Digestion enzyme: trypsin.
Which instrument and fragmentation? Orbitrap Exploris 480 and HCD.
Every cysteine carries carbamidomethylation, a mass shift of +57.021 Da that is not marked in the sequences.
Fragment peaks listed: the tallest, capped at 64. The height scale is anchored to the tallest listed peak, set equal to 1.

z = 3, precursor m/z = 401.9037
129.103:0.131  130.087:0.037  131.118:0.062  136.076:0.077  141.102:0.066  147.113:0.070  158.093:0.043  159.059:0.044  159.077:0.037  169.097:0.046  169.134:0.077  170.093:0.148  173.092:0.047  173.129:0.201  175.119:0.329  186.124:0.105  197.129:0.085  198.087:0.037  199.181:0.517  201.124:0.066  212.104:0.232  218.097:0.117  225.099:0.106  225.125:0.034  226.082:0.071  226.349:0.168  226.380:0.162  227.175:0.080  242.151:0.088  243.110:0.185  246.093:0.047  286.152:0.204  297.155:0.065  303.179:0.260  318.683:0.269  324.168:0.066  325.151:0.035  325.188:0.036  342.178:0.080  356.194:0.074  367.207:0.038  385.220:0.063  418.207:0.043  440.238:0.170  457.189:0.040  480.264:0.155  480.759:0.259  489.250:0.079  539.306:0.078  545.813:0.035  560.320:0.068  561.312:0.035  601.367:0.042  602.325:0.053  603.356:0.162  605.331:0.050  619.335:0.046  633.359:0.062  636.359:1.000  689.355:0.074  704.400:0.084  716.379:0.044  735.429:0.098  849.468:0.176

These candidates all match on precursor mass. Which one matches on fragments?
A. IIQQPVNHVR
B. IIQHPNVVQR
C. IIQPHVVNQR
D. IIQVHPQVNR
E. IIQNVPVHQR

E; IIQNVPVHQR.

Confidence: 0.99
Fragment matches: 175.119 = y1, 303.179 = y2, 440.238 = y3, 539.306 = y4, 636.359 = y5, 318.683 = y5^2, 735.429 = y6, 849.468 = y7, 545.813 = y9^2, 227.175 = b2, 158.093 = y1-NH3, 286.152 = y2-NH3, 619.335 = y5-NH3, 480.759 = y8-NH3^2, 199.181 = a2, 169.134 = internal VP-CO, 197.129 = internal VP, 242.151 = internal IQ, 243.110 = internal QN, 342.178 = internal QNV, 356.194 = internal IQN